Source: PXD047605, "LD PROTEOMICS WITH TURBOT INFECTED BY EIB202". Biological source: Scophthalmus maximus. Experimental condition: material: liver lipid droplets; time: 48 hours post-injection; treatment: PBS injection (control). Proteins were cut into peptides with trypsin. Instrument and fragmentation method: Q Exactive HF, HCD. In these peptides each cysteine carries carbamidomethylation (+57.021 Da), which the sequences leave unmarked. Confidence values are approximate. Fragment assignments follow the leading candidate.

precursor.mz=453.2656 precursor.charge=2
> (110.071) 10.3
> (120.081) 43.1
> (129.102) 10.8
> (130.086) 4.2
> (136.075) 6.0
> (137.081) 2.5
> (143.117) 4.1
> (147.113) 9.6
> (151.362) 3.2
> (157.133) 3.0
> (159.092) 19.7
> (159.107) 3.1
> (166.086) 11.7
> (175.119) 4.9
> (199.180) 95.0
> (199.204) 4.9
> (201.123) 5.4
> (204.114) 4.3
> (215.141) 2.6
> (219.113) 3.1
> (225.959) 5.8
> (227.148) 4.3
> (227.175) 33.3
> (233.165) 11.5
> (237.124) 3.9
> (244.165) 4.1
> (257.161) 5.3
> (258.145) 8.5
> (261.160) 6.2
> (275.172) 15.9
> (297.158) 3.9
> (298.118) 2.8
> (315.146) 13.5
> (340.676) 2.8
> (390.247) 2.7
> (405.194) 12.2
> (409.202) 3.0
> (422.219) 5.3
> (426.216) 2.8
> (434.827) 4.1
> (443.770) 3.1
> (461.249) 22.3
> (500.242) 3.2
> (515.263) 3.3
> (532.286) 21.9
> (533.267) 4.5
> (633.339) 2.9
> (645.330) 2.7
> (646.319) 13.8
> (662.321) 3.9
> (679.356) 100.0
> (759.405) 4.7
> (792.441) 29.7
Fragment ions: y1 +K = 147.113 | y2 +Q = 275.172 | y3 +W = 461.249 | y4 +A = 532.286 | y5 +F = 679.356 | y6 +L = 792.441 | b2 +IL = 227.175 | y1-H2O = 129.102 | y1-NH3 = 130.086 | y2-H2O = 257.161 | y2-NH3 = 258.145 | y4-NH3 = 515.263 | y5-NH3 = 662.321 | a2 = 199.180 | FA internal = 219.113 | LF-CO internal = 233.165 | LF internal = 261.160 | WQ internal = 315.146 | FAW internal = 405.194 | immonium F = 120.081 | immonium W = 159.092
Suggested sequence: ILFAWQK
Probability correct: 0.99
Molecular formula: C46H68N10O9 | Bonds covered: 6 of 6 | Measured neutral mass: 904.517 Da | Order not shown by the fragments: none